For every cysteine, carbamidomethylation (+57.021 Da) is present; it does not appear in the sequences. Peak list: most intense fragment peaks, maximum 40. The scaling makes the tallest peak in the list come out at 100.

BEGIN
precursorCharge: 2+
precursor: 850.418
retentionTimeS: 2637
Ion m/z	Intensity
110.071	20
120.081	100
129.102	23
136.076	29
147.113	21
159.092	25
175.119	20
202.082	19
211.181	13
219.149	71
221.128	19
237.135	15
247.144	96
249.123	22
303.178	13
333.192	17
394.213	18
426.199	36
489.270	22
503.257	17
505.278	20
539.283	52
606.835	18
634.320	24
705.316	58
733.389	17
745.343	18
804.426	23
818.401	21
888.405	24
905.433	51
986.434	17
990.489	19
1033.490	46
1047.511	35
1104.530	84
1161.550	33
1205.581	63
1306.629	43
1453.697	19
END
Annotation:
- 147.11: y1 +K
- 333.19: y2 +W
- 505.28: y4 +TA
- 634.32: y5 +E
- 733.39: y6 +V
- 804.43: y7 +A
- 990.49: y9 +GE
- 1047.51: y10 +G
- 1104.53: y11 +G
- 1205.58: y12 +T
- 1306.63: y13 +T
- 1453.70: y14 +F
- 247.14: b2 +VF
- 394.21: b3 +F
- 129.10: y1-H2O
- 219.15: a2
- 221.13: FT-CO internal
- 249.12: FT internal
- 120.08: imm F
- 159.09: imm W
Candidate: VFFTTGGGEAVETAWK (prob. 99%)
PTMs: none
Calculated mass: 1698.8253 Da
Matched intensity: 58%
Bonds covered: 12 of 15
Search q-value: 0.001
Observed mass: 1698.821 Da
Residues the ladder does not order: V1-F2, G8-E9, T13-A14

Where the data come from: Proteolysis: trypsin. MS instrument: Orbitrap Exploris 480 | fragmentation: HCD.